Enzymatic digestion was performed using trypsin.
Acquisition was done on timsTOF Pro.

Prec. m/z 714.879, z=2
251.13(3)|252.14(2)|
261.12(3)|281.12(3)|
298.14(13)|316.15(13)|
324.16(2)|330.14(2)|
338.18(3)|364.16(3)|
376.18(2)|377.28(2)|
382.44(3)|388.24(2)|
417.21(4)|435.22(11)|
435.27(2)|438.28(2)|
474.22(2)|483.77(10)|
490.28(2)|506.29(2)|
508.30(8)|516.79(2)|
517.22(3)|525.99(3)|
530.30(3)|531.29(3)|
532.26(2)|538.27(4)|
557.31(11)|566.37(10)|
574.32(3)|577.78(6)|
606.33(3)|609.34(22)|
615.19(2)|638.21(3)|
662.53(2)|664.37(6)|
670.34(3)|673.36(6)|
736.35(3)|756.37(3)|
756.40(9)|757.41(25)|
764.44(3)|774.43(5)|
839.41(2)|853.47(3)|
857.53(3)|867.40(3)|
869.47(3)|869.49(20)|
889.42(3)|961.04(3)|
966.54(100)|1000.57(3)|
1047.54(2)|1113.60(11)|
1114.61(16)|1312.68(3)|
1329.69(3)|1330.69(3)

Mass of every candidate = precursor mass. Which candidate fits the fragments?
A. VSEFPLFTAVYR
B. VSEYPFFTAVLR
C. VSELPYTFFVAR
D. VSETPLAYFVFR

A, VSEFPLFTAVYR.

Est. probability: 0.99
Interpreted peaks:
* 298.14 = b3-H2O
* 316.15 = b3
* 338.18 = y2
* 435.22 = internal TAVY
* 483.77 = y8 2+
* 490.28 = y4-H2O
* 508.30 = y4
* 530.30 = internal PLFTA
* 557.31 = y9 2+
* 609.34 = y5
* 673.36 = b6
* 756.40 = y6
* 869.49 = y7
* 966.54 = y8
* 1113.60 = y9
* 1312.68 = y11-NH3
* 1329.69 = y11